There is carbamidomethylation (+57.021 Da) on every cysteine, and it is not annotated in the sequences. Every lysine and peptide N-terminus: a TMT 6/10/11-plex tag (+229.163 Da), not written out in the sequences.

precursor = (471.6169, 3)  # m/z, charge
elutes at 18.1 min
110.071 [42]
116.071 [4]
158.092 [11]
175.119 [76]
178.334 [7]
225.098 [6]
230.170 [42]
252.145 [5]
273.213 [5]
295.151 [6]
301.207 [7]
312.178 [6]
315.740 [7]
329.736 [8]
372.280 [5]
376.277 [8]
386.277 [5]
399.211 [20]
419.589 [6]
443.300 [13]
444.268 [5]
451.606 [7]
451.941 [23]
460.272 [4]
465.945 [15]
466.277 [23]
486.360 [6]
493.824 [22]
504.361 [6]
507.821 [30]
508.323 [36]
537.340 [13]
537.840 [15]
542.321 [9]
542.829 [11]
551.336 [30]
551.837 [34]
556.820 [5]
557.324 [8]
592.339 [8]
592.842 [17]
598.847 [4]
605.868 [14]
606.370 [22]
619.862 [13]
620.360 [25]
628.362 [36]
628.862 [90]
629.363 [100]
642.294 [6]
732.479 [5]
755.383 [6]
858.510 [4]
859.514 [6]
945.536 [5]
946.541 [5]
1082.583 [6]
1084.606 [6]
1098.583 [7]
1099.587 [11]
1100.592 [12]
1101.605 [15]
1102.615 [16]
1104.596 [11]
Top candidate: AKLNESHR
Match confidence: high
Mods: only the fixed ones | Monoisotopic mass: 1411.8301 Da | Bond coverage: 7 of 7 | Protein match: Spectrin alpha chain, non-erythrocytic 1 (SPTAN1, Q13813) | Location: 1758-1765 | Species: Homo sapiens | Neutral mass: 1411.829 Da
Fragment matches: {"175.119": "y(1)", "312.178": "y(2)", "399.211": "y(3)", "642.294": "y(5)", "755.383": "y(6)", "556.820": "y(7)^2", "301.207": "b(1)", "329.736": "b(2)^2", "386.277": "b(3)^2", "443.300": "b(4)^2", "507.821": "b(5)^2", "551.336": "b(6)^2", "619.862": "b(7)^2", "158.092": "y(1)-NH3", "295.151": "y(2)-NH3", "542.829": "b(6)-NH3^2", "273.213": "a(1)", "465.945": "precursor-NH3^3", "110.071": "H immonium", "230.170": "intact tag", "466.277": "precursor-NH3^3 13C", "508.323": "b(5)^2 13C", "551.837": "b(6)^2 13C"}

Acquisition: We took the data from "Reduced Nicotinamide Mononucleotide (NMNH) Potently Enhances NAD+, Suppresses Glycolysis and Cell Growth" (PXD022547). The sample originates from Homo sapiens. Sample details: material: cultured cells. Proteolytic enzyme: trypsin. MS2 spectra: HCD, acquired on Orbitrap Fusion Lumos.